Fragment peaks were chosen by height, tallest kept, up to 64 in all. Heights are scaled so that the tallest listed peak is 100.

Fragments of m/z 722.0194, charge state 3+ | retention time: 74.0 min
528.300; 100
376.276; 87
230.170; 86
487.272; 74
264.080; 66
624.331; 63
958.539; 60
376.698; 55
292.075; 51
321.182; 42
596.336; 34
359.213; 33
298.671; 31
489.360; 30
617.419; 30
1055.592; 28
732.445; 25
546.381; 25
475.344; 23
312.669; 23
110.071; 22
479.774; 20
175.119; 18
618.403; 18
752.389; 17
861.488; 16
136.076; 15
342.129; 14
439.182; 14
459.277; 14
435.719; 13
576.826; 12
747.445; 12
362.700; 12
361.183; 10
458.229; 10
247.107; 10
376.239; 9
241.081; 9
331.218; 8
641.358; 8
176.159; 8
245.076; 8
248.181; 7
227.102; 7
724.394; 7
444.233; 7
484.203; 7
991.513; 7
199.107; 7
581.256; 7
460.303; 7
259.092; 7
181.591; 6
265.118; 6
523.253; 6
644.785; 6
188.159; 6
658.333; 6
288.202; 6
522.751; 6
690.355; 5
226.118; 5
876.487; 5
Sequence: (+229.16)-EQHQYEEDEEEIK(+229.16) (99%)
Molecular formula: C87[13C]8H144N20[15N]2O35
Monoisotopic mass: 2163.0374 Da
Mass error: -0.5 ppm
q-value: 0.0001
Protein: Extracellular matrix protein 2 (ECM2, A0A8D1A1E3)
Protein positions: 208-220
Organism: Sus scrofa
Precursor neutral mass: 2163.036 Da
Assigned peaks: 376.276 [y1], 230.170 [tag ion], 487.272 [b2], 624.331 [b3], 376.698 [b4 2+], 596.336 [a3], 359.213 [b1], 489.360 [y2], 312.669 [b3 2+], 110.071 [immonium H], 618.403 [y3], 752.389 [b4], 136.076 [immonium Y], 459.277 [a2], 747.445 [y4], 458.229 [b5 2+], 331.218 [a1], 724.394 [a4], 991.513 [y6], 523.253 [b6 2+ isotope], 644.785 [b8 2+], 522.751 [b6 2+], 876.487 [y5]

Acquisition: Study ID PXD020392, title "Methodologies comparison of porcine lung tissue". The sample was obtained from Sus scrofa domesticus. The sample: material: lung tissue; tmt mix: control and hydrogen sulfide inhalation lung samples; fraction: fraction 4. The enzyme used for digestion was trypsin. Tandem mass spectra were obtained on Orbitrap Fusion Lumos by means of HCD fragmentation.